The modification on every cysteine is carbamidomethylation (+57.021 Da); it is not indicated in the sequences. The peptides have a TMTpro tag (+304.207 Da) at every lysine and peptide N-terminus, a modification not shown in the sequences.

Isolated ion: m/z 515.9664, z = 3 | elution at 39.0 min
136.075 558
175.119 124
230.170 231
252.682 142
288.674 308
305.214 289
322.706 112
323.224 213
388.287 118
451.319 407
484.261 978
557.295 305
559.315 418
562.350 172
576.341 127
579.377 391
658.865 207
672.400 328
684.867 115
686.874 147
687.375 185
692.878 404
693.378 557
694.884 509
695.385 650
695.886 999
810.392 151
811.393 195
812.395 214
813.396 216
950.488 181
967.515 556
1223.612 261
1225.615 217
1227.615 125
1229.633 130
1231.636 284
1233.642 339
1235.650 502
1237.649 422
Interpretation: RDIYDQK 0.90
Modifications: only the fixed ones
Molecular formula: C56[13C]14H114N14[15N]4O20
Monoisotopic mass: 1544.8808 Da
Explained intensity: 37%
Cleavages seen: 3 of 6
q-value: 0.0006
Protein: Calponin-3 (CNN3, Q15417)
Taxon: Homo sapiens
Order not fixed by the main ion series: R1-D2, I3-D5
Peak identities: 136.075 (immonium Y), 288.674 (b2²⁺), 305.214 (tag ion), 451.319 (y1), 484.261 (b5²⁺), 559.315 (b2-NH3), 562.350 (y2-NH3), 576.341 (b2), 579.377 (y2), 672.400 (b3-NH3), 950.488 (b5-NH3), 967.515 (b5)

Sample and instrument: The sample is from Homo sapiens. Cleaved with trypsin. MS2 spectra: HCD, acquired on Orbitrap Exploris 480.